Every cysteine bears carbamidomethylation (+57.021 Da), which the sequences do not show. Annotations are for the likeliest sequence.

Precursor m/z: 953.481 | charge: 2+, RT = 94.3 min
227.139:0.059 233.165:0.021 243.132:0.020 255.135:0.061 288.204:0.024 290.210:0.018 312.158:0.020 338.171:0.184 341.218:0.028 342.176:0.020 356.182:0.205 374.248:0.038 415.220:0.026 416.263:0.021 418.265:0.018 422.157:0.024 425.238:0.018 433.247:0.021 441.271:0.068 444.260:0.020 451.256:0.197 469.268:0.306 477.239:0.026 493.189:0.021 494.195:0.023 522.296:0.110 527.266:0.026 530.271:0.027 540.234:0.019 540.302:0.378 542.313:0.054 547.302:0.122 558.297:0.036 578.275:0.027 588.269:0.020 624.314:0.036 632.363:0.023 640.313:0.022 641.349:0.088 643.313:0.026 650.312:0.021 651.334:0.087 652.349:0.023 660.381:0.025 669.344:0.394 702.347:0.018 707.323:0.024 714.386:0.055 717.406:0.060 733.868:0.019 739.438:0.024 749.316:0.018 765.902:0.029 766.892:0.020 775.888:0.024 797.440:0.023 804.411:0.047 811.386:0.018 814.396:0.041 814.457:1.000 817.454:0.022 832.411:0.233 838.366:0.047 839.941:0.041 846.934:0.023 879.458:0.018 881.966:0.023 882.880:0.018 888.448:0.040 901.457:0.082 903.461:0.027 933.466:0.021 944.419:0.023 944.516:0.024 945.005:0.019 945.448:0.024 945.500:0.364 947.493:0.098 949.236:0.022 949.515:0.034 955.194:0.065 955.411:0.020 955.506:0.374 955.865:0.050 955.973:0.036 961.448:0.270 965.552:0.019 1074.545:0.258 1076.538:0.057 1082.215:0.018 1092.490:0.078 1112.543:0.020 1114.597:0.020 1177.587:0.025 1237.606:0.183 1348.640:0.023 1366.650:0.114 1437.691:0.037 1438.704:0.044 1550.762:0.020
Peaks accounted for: y7 (814.46) | y8 (945.50) | y9 (1074.55) | y10 (1237.61) | y4 (547.30) | y11 (1366.65) | y6 (717.41) | y12 M+1 (1438.70) | y12 (1437.69) | y4-NH3 (530.27) | PGLMQ internal (527.27) | y5 (660.38) | EYE internal (422.16) | y13²⁺ (775.89) | y2 (288.20) | y7-NH3 (797.44) | y11-H2O (1348.64) | y3 (416.26) | AEYE internal (493.19) | y13 (1550.76) | y13-H2O²⁺ (766.89) | b2 (243.13)
Best match: EIILAEYEMPGLMQLR (very likely, 90%)
PTMs: none
Molecular formula: C85H140N20O25S2
Measured neutral mass: 1904.947 Da
Order not shown by the fragments: E1-I2, L15-R16

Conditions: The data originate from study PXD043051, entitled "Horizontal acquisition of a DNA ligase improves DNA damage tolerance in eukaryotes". The sample derives from Adineta vaga. The enzyme used for digestion was trypsin. Instrument of acquisition: timsTOF Pro.